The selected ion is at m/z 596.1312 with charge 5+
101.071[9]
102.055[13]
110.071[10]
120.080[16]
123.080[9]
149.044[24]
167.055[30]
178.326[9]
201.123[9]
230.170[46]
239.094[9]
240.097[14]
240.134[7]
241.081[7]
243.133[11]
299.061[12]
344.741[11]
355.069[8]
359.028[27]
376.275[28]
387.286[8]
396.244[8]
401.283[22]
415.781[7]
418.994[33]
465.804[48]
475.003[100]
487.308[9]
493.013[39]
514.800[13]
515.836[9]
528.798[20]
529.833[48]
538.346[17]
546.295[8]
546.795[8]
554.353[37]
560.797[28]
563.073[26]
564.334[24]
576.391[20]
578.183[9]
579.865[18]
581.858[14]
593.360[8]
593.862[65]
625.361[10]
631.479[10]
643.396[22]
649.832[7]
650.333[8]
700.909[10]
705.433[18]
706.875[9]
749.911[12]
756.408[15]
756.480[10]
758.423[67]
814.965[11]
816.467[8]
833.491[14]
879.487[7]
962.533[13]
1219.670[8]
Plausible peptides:
1. (tmt)-TK(tmt)LEQQVDDLEGSLEQEK(lac)K(tmt) - 0.75
Peak labels: {"376.28": "y1", "576.39": "y2", "705.43": "y3", "833.49": "y4", "962.53": "y5", "1219.67": "y8", "344.74": "b2(2+)", "401.28": "b3(2+)", "465.80": "b4(2+)", "529.83": "b5(2+)", "593.86": "b6(2+)", "643.40": "b7(2+)", "700.91": "b8(2+)", "758.42": "b9(2+)", "814.97": "b10(2+)", "879.49": "b11(2+)", "816.47": "y4-NH3", "749.91": "b9-NH3(2+)", "101.07": "Imm-Q", "102.06": "Imm-E", "230.17": "cleaved tag"}

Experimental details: The analysed material came from Mus musculus. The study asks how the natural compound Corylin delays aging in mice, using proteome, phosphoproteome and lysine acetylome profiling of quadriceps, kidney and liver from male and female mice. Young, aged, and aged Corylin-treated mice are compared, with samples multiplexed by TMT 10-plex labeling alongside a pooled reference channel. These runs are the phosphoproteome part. Sample details: strain: C57BL/6J; material: quadriceps muscle; extract: TiO2 phosphopeptide enrichment (acetyl-lysine flow-through); sex: female; mixed groups: young, aged, aged + Corylin, pooled reference. Digestion was done with trypsin. For these measurements the instrument was Orbitrap Fusion Lumos.